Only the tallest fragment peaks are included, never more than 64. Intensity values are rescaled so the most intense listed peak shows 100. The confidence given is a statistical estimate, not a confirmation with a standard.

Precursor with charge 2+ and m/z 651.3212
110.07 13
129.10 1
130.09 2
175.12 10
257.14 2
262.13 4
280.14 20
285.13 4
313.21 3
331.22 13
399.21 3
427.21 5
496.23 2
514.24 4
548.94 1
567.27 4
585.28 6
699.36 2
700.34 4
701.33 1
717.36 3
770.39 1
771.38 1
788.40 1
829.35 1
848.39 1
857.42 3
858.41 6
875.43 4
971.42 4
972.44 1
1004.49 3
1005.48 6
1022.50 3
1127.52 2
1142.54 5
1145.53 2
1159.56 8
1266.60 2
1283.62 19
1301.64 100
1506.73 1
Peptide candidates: {"AAHFSAPSSDRR": "very strong"}
PTMs: none
Formula: C54H84N20O18
Precursor error: +0.5 ppm
Intensity explained: 88%
Precursor neutral mass: 1300.628 Da
Order not fixed by the main ion series: P7-D10
Annotated peaks:
| m/z | ion |
|---|---|
| 175.12 | y1 |
| 331.22 | y2 |
| 717.36 | y6 |
| 788.40 | y7 |
| 875.43 | y8 |
| 1022.50 | y9 |
| 1159.56 | y10 |
| 280.14 | b3 |
| 427.21 | b4 |
| 514.24 | b5 |
| 585.28 | b6 |
| 971.42 | b10 |
| 1127.52 | b11 |
| 313.21 | y2-H2O |
| 699.36 | y6-H2O |
| 700.34 | y6-NH3 |
| 770.39 | y7-H2O |
| 771.38 | y7-NH3 |
| 857.42 | y8-H2O |
| 858.41 | y8-NH3 |
| 1004.49 | y9-H2O |
| 1005.48 | y9-NH3 |
| 1142.54 | y10-NH3 |
| 262.13 | b3-H2O |
| 496.23 | b5-H2O |
| 567.27 | b6-H2O |
| 399.21 | a4 |
| 1301.64 | precursor |
| 257.14 | HF-CO internal |
| 285.13 | HF internal |
| 110.07 | Imm-H |

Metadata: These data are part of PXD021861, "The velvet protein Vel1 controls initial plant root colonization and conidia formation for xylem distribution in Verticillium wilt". The biological source of the sample is Verticillium dahliae JR2. The study characterises the four velvet proteins of the plant-pathogenic fungus Verticillium dahliae (Vel1, Vel2, Vel3, Vos1) in development, secondary metabolism and tomato infection. For the proteomics part, GFP-tagged velvet proteins were affinity-purified from vegetative mycelium with GFP-Trap beads and compared with free GFP and wild-type controls to find interaction partners. Sample conditions: strain: JR2; material: mycelium; medium: potato dextrose medium; time: 72 h growth; extract: GFP-Trap affinity pull-down. Digested with trypsin. Spectra were acquired on Q Exactive HF. The software merged each recognised isotope cluster into one peak at charge 1.